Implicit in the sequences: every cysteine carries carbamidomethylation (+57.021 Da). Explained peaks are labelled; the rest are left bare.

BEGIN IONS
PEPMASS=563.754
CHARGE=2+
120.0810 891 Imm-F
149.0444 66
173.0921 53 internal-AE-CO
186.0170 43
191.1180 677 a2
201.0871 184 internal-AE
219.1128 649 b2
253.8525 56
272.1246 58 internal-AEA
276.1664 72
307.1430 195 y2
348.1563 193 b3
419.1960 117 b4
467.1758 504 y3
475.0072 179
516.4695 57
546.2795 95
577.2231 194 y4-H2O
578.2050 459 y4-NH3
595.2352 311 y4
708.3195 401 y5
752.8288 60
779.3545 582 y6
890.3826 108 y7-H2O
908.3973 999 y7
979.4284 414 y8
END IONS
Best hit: FAEAIQCCK - secure
Modifications: only the fixed ones
Calculated monoisotopic mass: 1125.4947 Da
Intensity explained: 92%
Protein: G-protein-signaling modulator 2 (LOC113504072, A0A7E5WP89)
Position in protein: 117-125
Taxon: Trichoplusia ni
Residues the ladder does not order: C8-K9

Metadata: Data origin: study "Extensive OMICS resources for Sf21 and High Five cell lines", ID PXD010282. The study covers Spodoptera frugiperda and Trichoplusia ni. Conditions of this sample: strain: High Five; material: cells; extract: tryptic peptides, high pH reversed-phase prefractionated; method: MaxQuant Andromeda peak list, HCD FTMS. The sample was digested using trypsin. Charge deconvolution was applied to those fragments whose charge was readable.